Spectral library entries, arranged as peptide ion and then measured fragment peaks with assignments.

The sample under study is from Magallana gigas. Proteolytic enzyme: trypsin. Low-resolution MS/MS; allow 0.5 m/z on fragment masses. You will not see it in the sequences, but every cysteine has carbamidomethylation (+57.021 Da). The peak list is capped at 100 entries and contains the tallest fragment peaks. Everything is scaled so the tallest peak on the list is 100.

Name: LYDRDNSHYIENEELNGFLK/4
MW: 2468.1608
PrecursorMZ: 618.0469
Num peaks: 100
213.3 11
404.4 21
464.4 21 y4
512.3 12
518.3 20
532.4 14
541.3 16
544.7 15
545.4 18
548.4 29 b4
549.3 12 b4 isotope
550.7 49 b13+++
561.3 10
563.4 13
564.4 10
568.7 12
572.6 15
573.5 12
575.0 28
578.5 78 y5
579.4 26 y5 isotope
582.0 24
583.1 12
584.4 22
586.2 13
587.4 18
588.1 56
591.3 15
592.1 12
593.7 80
594.6 12
595.7 10
596.7 34 y10++
597.4 26
598.2 17
599.6 23
600.4 38
601.4 17
603.3 12
604.9 42
606.0 23
606.8 13
608.6 72
609.5 83
610.4 15
631.5 20
639.6 13 b10++
644.5 11
661.4 11
664.5 23
669.5 15
676.5 10
677.4 15
686.5 23
687.5 13
691.5 65 y6
692.5 19 y6 isotope
693.5 11
700.6 12
703.8 34 b11++
704.6 15
710.7 12
717.8 12
718.5 88
731.6 27
737.7 13
739.1 27
740.0 16
742.7 10
743.7 12
747.8 12
760.8 37 b12++
761.5 31
763.6 17
771.9 11
775.5 25
787.9 20
788.6 28
789.6 12
790.6 11
794.8 10
795.5 24
803.7 35 y13++
804.6 29
807.6 15
820.5 23 y7
821.6 10 y7 isotope
825.6 79 b13++
826.7 20
827.6 15
833.2 14
881.3 21
881.9 11
888.4 13
890.1 100 b14++
910.4 29
976.4 12
1021.6 12
1023.4 69
1035.4 16
Conf.: 99%

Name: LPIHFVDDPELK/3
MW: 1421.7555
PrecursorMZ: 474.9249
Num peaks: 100
169.1 3
183.1 1
197.1 4
211.2 2
227.1 2
243.5 1
260.2 6 y2
268.9 3
283.8 2
304.9 2
310.3 3
340.4 10
342.3 1
347.3 3
354.4 5
355.4 1
411.6 3
412.6 6
413.3 2
414.3 6
416.5 1
423.3 3
428.5 3
429.4 2
431.5 1
437.4 35 y11+++
438.1 3
439.4 2
442.5 3
443.3 2
445.0 2
446.3 2
447.2 1
451.2 2
452.9 2
454.1 3
455.3 3
456.3 3
457.2 5
458.3 2
459.7 2
460.5 2
461.4 4 b4
462.6 2
464.1 6
465.1 5
466.0 5
467.7 21
468.5 2
486.3 19 y4
487.3 4 y4 isotope
495.3 1
496.4 2
499.4 1
505.4 2
506.5 2
525.5 2
526.3 2
527.3 4
536.2 6
537.3 4
550.4 5
568.5 3
577.9 1
579.2 4
579.9 2
582.4 10 b10++
584.5 1
586.6 1
588.7 2
590.5 2
594.3 3
599.5 3
601.3 3 y5
602.8 3
607.0 22 y10++
608.0 3
610.4 1
611.9 3
626.7 3
627.5 2
632.1 3
640.4 7
646.5 5
655.5 100 y11++
656.3 9
659.5 2
675.2 2
675.9 2
716.3 11 y6
717.4 3 y6 isotope
720.5 1
727.4 2
753.5 19
815.5 2
824.3 6
825.4 2
852.6 1
937.4 2 b8
962.4 2
Conf.: 99%